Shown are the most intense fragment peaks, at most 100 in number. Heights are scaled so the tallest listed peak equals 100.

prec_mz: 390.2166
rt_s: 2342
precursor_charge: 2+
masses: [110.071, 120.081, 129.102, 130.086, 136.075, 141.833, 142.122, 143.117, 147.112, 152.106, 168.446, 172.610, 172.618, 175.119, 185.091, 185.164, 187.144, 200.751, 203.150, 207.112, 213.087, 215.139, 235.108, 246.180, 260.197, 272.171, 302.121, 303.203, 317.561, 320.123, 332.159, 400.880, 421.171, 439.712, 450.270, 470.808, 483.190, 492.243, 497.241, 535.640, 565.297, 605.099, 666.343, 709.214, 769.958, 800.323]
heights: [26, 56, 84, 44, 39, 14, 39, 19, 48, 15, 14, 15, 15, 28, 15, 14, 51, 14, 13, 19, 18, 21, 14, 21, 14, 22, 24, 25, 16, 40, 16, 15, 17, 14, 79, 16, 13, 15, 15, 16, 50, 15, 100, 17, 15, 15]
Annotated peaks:
immonium F: 120.081
y1-H2O: 129.102
y1-NH3: 130.086
y1: 147.112
a2: 187.144
b2: 215.139
y2: 246.180
y3: 303.203
int DFG: 320.123
int TDFG: 421.171
y4: 450.270
y5: 565.297
y6: 666.343
Best match: LTDFGVK
Probability correct: 0.99
Close rivals: n/a
Chemical formula: C36H58N8O11 | Mass error: -4.9 ppm | Matched intensity: 52% | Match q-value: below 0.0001 | Neutral mass: 778.419 Da | Order not shown by the fragments: none

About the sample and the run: Digested with trypsin. Spectra were acquired by HCD fragmentation; the instrument was Q Exactive HF.